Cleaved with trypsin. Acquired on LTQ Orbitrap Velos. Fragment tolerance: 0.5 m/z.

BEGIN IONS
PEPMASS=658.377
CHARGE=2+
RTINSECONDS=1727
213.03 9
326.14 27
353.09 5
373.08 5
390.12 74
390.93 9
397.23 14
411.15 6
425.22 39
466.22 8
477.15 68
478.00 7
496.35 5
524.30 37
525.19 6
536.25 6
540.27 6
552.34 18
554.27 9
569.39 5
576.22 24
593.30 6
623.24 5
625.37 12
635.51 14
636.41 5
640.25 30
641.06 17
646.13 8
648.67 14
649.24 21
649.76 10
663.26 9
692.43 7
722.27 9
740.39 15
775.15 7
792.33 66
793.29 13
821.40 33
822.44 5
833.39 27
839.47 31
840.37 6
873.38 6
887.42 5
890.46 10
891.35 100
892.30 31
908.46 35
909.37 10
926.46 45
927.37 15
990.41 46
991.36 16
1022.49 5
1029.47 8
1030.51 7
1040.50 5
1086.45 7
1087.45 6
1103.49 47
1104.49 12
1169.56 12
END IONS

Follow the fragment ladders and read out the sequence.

A neutral mass of 1314.739 Da follows from the precursor at m/z 658.377 with charge 2+.

The y series is read from the C-terminus and starts from water plus a proton (19.018):
y(n) 390.12: +371.10 = an open gap
y(n) 477.15: +87.03 = S
y(n) 576.22: +99.07 = V
y(n) 663.26: +87.04 = S
y(n) 792.33: +129.07 = E
y(n) 891.35: +99.02 = V
y(n) 990.41: +99.06 = V
y(n) 1103.49: +113.08 = L/I
The last y ion falls 212.26 short of MH+, which corresponds to a gap that could be D + P, or L/I + V

In the b series, reading runs from the N-terminus and begins at a proton (1.007):
b2 213.03: +212.02 = a gap that could be D + P, or L/I + V
b3 326.14: +113.11 = L/I
b4 425.22: +99.08 = V
b5 524.30: +99.08 = V
b7 740.39: +216.09 = a gap that could be C + L/I, or D + T, or E + S
b8 839.47: +99.08 = V
b9 926.46: +86.99 = S
b10 1040.50: +114.04 = N
b11 1169.56: +129.06 = E
The whole peptide (MH+ - H2O) lies 128.18 above the last b ion, matching K/Q

Sequence with mass gaps: {212.02}LVVESVSNE(K/Q). L is written for L/I.

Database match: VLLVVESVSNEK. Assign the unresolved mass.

212.02 = VL (calculated 212.152)
Whole peptide: calculated 1314.739 Da, measured 1314.739.

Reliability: secure, 99%
Peak assignments: b2 213.03, b3 326.14, y3-NH3 373.08, y3 390.12, y3 13C 390.93, a4 397.23, b4 425.22, y4 477.15, y4 13C 478.00, a5 496.35, b5 524.30, b5 13C 525.19, y10^2 552.34, y5 576.22, a6 625.37, y6-NH3 646.13, precursor-H2O^2 649.24, y6 663.26, b7-H2O 722.27, b7 740.39, y7 792.33, y7 13C 793.29, b8-H2O 821.40, b8 839.47, b8 13C 840.37, y8-H2O 873.38, y8 891.35, y8 13C 892.30, b9-H2O 908.46, b9-H2O 13C 909.37, b9 926.46, b9 13C 927.37, y9 990.41, y9 13C 991.36, b10-H2O 1022.49, b10 1040.50, y10-NH3 1086.45, y10 1103.49, y10 13C 1104.49, b11 1169.56